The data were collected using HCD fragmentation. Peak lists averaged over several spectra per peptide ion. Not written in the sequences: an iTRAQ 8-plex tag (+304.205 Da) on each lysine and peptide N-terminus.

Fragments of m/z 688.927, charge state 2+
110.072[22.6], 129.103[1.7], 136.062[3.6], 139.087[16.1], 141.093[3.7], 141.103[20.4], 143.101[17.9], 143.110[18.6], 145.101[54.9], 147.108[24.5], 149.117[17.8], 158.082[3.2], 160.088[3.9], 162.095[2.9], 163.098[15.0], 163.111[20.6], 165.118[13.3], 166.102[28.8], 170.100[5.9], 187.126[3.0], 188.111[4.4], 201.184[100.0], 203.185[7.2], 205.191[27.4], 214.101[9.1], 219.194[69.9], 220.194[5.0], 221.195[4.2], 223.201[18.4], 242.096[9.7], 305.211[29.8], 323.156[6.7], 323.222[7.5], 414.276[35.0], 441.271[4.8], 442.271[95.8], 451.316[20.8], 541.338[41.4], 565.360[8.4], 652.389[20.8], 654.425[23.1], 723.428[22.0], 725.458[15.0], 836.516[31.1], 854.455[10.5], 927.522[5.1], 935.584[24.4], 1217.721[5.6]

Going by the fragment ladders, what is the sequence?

The precursor's neutral mass is 1375.839 Da, given m/z 688.927 and charge 2+.

y series read C-terminus first; origin at water plus a proton (19.018):
y1 451.316: +432.298 = K(+304.21)
y2 565.360: +114.044 = N
y3 652.389: +87.029 = S
y4 723.428: +71.039 = A
y5 836.516: +113.088 = L/I
y6 935.584: +99.068 = V
Remaining mass between the last y ion and MH+: 441.26 = H with the terminal +304.21

Beginning at a proton (1.007), read the b ions from the N-terminus:
b1 442.271: +441.264 = H with the terminal +304.21
b2 541.338: +99.067 = V
b3 654.425: +113.087 = L/I
b4 725.458: +71.033 = A
From the final b ion to the whole peptide (MH+ minus water): 633.38 = a gap, not read here

The match is HVLASNK (calculated mass 1375.840 Da). The masses do not tell L from I, so that choice is not read from the ladders.

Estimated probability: 99%
Labelled peaks: y1 +K 451.316, y2 +N 565.360, y3 +S 652.389, y4 +A 723.428, y5 +L 836.516, y6 +V 935.584, b1 +H 442.271, b2 +V 541.338, b3 +L 654.425, b4 +A 725.458, a1 414.276, imm. H 110.072, cleaved tag 305.211